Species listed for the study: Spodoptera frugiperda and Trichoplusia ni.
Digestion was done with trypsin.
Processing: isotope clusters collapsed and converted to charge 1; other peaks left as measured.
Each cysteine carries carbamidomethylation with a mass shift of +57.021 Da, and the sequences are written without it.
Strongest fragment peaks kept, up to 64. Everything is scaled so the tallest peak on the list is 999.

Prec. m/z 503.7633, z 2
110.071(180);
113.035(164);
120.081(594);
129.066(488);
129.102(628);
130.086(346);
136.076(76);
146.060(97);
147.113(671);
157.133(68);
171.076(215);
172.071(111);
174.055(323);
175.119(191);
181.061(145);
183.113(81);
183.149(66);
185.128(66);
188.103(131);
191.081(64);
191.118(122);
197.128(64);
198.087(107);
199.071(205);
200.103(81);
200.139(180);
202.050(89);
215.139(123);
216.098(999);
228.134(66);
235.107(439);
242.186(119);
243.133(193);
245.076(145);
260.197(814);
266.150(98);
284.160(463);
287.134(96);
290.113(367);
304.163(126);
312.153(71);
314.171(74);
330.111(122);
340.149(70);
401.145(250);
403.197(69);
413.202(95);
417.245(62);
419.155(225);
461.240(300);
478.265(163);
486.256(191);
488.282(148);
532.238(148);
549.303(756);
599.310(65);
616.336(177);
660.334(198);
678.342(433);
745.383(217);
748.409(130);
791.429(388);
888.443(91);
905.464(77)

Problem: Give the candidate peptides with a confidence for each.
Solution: TNLEAW(+31.99)LK
Chance of being right: 90%

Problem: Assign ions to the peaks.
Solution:
* 129.102 = y1-H2O
* 130.086 = y1-NH3
* 147.113 = y1
* 188.103 = a2
* 198.087 = b2-H2O
* 199.071 = b2-NH3
* 200.139 = NL-CO internal
* 215.139 = LE-CO internal
* 216.098 = b2
* 228.134 = NL internal
* 242.186 = y2-H2O
* 243.133 = LE internal
* 260.197 = y2
* 290.113 = AW(+31.99) internal
* 312.153 = b3-NH3
* 314.171 = LEA internal
* 401.145 = EAW(+31.99)-H2O internal
* 403.197 = AW(+31.99)L internal
* 419.155 = EAW(+31.99) internal
* 461.240 = y3-NH3
* 478.265 = y3
* 532.238 = LEAW(+31.99) internal
* 549.303 = y4
* 660.334 = y5-H2O
* 678.342 = y5
* 791.429 = y6
* 888.443 = y7-NH3
* 905.464 = y7

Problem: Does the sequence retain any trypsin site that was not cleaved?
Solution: No.

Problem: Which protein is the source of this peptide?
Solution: Guanine nucleotide-binding protein-like 3 homolog (LOC118281266, A0A2H1W0I7, Spodoptera frugiperda), residues 197 to 204.